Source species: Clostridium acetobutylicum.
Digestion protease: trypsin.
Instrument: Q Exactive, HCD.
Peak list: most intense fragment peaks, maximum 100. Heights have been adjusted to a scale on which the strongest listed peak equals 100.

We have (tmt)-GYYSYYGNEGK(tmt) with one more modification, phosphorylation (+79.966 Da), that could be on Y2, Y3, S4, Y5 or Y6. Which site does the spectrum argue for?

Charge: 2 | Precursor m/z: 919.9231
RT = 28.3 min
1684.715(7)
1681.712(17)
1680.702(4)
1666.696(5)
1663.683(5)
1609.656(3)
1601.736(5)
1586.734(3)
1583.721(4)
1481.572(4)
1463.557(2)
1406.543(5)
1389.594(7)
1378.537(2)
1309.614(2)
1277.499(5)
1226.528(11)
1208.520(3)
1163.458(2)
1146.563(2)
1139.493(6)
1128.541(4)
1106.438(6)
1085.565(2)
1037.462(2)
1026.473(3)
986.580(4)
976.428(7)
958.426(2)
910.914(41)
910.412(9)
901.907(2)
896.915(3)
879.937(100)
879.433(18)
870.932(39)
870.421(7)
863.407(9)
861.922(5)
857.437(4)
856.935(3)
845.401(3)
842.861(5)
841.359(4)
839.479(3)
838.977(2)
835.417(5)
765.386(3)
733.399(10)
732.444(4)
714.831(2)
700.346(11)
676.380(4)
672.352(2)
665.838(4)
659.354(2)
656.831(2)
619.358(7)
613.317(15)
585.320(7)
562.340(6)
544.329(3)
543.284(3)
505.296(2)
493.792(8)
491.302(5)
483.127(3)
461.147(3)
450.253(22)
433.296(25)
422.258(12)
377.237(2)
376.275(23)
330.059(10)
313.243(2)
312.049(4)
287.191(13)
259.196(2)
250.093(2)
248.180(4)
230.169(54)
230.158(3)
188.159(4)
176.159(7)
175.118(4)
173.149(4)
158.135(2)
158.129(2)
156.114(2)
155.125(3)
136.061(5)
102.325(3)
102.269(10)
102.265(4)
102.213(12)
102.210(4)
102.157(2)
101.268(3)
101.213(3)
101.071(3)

Judged by b5 at 863.407 and y6 at 976.428, the fit is to Y6 and not to Y5. b4 at 700.346, b5 at 863.407 and y6 at 976.428 can be explained by Y6 but not by S4. Ion evidence (b3 at 613.317, b4 at 700.346 and y8 at 1226.528) fits Y6, not Y3. The modification is located at Y6, i.e. (tmt)-GYYSYY(ph)GNEGK(tmt).

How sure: 99%
What each peak is: y1 +K(tmt) 376.275; y2 +G 433.296; y3 +E 562.340; y4 +N 676.380; y5 +G 733.399; y6 +Y(ph) 976.428; y7 +Y 1139.493; y8 +S 1226.528; y9 +Y 1389.594; b1 +(tmt)-G 287.191; b2 +Y 450.253; b3 +Y 613.317; b4 +S 700.346; b5 +Y 863.407; b6 +Y(ph) 1106.438; b7 +G 1163.458; b8 +N 1277.499; b9 +E 1406.543; b10 +G 1463.557; y3-H2O 544.329; y4-NH3 659.354; y6-H2O 958.426; y8-H2O 1208.520; b5-H2O 845.401; a1 259.196; a2 422.258; a3 585.320; a4 672.352; a5 835.417; parent-H3PO4++ 870.932; parent-H2O++ 910.914; tag ion 230.169